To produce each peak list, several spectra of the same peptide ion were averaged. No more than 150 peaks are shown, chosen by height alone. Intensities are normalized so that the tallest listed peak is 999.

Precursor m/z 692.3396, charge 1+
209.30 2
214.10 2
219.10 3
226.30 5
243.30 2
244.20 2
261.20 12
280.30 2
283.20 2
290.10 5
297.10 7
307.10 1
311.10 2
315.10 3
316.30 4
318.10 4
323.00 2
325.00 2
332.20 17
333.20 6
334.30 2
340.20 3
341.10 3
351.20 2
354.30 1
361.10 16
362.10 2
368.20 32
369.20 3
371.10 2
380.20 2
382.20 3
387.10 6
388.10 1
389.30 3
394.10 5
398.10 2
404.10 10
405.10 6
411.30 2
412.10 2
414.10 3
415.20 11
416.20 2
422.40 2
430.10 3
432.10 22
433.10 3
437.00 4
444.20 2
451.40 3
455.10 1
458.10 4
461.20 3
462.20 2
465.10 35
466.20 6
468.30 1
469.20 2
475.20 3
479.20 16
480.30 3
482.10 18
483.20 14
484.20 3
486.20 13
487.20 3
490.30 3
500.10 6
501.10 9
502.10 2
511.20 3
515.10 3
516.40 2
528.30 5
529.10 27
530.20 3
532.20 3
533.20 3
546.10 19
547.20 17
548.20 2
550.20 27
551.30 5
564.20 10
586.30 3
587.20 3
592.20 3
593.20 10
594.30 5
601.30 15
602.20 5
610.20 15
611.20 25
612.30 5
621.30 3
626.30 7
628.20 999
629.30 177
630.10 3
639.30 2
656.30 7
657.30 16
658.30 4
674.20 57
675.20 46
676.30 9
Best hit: AAAM[Oxidation]ANK [strong]
Molecular formula: C27H49N9O10S; Matched intensity: 3%; Bonds covered: 2 of 6; Protein's organism: Escherichia coli; Stretches of unproven order: A3-A5, N6-K7
Annotation:
m/z 550.20: y5
m/z 432.10: b5
m/z 551.30: y5 isotope
m/z 433.10: b5 isotope

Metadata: The sample derives from Escherichia coli. Fragmentation mode: CID. Fragments were measured at unit resolution, so match them within 0.5 m/z.